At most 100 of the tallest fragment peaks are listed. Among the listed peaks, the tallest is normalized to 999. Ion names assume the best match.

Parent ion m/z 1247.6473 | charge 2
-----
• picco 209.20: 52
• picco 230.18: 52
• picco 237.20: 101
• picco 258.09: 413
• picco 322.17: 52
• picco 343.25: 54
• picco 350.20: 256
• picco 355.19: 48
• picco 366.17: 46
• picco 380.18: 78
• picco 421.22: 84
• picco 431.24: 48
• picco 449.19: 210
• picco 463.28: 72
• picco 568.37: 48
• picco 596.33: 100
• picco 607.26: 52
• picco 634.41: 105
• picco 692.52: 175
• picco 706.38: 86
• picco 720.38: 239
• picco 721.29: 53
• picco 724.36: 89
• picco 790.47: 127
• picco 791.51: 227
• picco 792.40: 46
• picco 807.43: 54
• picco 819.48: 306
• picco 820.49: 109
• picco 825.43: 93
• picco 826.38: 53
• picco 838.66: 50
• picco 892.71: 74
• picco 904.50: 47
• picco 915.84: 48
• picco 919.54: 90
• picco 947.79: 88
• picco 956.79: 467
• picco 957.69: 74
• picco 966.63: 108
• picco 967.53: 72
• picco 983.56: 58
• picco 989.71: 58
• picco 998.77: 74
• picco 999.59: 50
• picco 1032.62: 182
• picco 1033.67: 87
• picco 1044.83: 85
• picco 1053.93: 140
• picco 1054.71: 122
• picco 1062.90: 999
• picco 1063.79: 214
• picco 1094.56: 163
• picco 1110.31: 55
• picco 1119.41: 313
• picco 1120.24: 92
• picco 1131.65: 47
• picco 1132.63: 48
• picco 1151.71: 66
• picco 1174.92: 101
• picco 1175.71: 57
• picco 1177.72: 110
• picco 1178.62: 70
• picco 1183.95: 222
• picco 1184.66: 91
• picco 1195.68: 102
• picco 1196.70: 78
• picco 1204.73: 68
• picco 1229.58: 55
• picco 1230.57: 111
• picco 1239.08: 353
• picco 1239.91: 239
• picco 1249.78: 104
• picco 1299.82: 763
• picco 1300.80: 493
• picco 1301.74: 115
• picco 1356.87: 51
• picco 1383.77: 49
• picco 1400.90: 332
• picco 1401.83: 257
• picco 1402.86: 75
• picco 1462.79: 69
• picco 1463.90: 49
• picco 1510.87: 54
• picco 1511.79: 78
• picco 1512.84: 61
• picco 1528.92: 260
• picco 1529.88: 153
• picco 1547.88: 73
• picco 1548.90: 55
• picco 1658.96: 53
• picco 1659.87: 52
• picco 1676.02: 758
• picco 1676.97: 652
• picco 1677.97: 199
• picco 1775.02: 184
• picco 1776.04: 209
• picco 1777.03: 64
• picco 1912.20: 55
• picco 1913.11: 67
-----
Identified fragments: no assignments
Putative peptide: unknown
Measured neutral mass: 2493.280 Da

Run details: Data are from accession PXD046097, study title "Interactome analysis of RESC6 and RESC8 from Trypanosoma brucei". Sample species: Trypanosoma brucei. Protease for the digest: trypsin. Instrument: Orbitrap Fusion Lumos, HCD. Expect fragment mass errors of up to 0.5 m/z.